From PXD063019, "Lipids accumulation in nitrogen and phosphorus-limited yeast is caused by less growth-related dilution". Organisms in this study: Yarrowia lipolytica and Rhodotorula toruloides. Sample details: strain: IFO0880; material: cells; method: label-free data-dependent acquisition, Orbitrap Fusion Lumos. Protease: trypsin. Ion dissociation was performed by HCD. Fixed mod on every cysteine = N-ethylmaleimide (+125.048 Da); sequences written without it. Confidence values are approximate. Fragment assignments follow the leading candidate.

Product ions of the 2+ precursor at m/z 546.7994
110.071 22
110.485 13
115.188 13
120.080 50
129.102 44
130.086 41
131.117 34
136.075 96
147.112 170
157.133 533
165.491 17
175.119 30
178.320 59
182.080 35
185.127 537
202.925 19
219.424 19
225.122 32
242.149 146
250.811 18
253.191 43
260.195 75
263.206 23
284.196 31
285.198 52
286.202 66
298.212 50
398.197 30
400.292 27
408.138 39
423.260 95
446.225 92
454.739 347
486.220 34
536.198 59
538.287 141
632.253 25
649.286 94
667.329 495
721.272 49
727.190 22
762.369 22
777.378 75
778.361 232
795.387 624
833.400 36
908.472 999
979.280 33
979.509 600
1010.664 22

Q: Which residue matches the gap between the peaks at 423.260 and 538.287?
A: The distance between the peaks is 115.027, which fits the residue mass of aspartate (D), 115.027.

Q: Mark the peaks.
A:
129.102	y1-H2O
130.086	y1-NH3
136.075	imm(Y)
147.112	y1
157.133	a2
185.127	b2
242.149	int(LQ)
260.195	y2
298.212	b3
398.197	y6++
408.138	int(EDY)
423.260	y3
446.225	y7-NH3++
454.739	y7++
486.220	int(LQED)
536.198	int(QEDY)
538.287	y4
667.329	y5
777.378	y6-H2O
778.361	y6-NH3
795.387	y6
833.400	b7
908.472	y7
979.509	y8

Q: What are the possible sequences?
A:
* LALQEDYIK (99%)

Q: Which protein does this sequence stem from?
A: 26S proteasome regulatory subunit 6B homolog (Rt10032_c09g3752, A0A511KIK3, Rhodotorula toruloides), residues 49 to 57; it is shared, with other genes numbering 2.

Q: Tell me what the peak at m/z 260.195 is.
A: Peak m/z 260.195 -> y2: the last 2 residues (IK), charge 1+.

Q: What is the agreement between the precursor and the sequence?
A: From the calculated m/z, 546.8004, an error of -1.9 ppm follows.

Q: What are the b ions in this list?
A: b2, b3 and b7.